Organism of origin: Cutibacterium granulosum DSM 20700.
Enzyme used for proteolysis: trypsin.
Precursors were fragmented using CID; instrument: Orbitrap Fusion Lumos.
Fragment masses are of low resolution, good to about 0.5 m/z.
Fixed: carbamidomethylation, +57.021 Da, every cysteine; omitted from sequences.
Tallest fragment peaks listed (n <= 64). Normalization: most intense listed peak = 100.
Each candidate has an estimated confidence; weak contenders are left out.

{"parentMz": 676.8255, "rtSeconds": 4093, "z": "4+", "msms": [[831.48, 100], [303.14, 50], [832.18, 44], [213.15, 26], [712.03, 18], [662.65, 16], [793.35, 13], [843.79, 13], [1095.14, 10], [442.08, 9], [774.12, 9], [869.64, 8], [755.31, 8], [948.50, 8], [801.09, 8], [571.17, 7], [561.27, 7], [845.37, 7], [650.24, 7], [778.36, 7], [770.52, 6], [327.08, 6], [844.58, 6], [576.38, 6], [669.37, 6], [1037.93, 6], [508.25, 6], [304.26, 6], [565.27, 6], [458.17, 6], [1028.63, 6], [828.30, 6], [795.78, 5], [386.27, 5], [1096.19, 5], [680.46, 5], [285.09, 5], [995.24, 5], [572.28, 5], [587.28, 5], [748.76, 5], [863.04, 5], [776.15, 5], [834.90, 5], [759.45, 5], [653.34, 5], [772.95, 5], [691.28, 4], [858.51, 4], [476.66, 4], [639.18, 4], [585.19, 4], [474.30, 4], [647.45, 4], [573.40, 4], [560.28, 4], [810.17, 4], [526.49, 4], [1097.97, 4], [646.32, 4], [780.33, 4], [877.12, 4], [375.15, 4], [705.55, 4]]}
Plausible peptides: {"VLNDEFGIEHGIMTTVHAYTGDQR via the M+1 peak": "medium", "VLN(+0.98)DEFGIEHGIMTTVHAYTGDQR": "very low"}
Neutral mass: 2703.273 Da (M+1 peak)
Marked peaks (top candidate): b2 213.15 | y2 303.14 | b3 327.08 | b4 442.08 | y4-NH3 458.17 | b5 571.17 | b12^2 or y18^3 662.65 | y19^3 712.03 | y7-NH3 or y21^3 793.35 | y7 810.17 | y22^3 831.48 | y15^2 or b23^3 843.79